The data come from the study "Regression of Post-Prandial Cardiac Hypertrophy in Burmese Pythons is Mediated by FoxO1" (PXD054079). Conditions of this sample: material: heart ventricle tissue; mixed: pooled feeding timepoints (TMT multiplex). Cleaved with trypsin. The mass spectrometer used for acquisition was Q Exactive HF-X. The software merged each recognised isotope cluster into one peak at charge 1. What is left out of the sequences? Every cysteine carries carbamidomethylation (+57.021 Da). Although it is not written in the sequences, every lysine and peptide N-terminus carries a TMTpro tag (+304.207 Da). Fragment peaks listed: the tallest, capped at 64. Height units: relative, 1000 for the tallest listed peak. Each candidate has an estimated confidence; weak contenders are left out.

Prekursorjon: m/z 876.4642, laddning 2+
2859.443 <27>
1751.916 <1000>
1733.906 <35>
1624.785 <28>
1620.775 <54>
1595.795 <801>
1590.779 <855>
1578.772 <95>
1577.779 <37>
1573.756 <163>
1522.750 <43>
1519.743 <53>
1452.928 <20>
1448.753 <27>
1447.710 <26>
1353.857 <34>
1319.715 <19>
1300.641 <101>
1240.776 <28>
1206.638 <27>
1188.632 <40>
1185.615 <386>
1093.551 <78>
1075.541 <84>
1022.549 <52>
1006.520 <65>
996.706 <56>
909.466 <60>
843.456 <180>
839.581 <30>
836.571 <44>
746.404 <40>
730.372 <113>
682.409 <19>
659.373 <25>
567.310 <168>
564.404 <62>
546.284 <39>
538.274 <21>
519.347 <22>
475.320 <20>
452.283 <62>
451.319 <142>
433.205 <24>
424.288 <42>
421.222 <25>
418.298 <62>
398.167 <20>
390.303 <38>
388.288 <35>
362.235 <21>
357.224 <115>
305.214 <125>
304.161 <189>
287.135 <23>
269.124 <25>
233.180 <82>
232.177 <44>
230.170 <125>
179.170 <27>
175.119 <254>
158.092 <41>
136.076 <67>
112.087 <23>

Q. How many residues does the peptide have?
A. It contains 11 residues.

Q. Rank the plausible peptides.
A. FDYLYSILEER, probability 99%

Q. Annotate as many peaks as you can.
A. imm R-NH3 112.087; imm Y 136.076; y1-NH3 158.092; y1 175.119; y2-NH3 287.135; y2 304.161; cleaved tag 305.214; a1 424.288; y3 433.205; b1 452.283; y4 546.284; b2 567.310; y5 659.373; b3 730.372; y6 746.404; b4 843.456; y7 909.466; b5 1006.520; y8 1022.549; b6-H2O 1075.541; b6 1093.551; y9 1185.615; b7-H2O 1188.632; b7 1206.638; y10 1300.641; b8 1319.715; b9 1448.753; precursor 1751.916

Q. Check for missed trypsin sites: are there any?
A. Count: 0.

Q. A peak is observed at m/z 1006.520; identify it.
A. The peak at m/z 1006.520 is b5: the first 5 residues (FDYLY), charge 1+.

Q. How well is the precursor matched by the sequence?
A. Taking 876.4624 as the calculated m/z, the error equals +2.1 ppm.

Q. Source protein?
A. RING-type E3 ubiquitin transferase (TRIM55, A0A9F5MRV1), residues 215 to 225.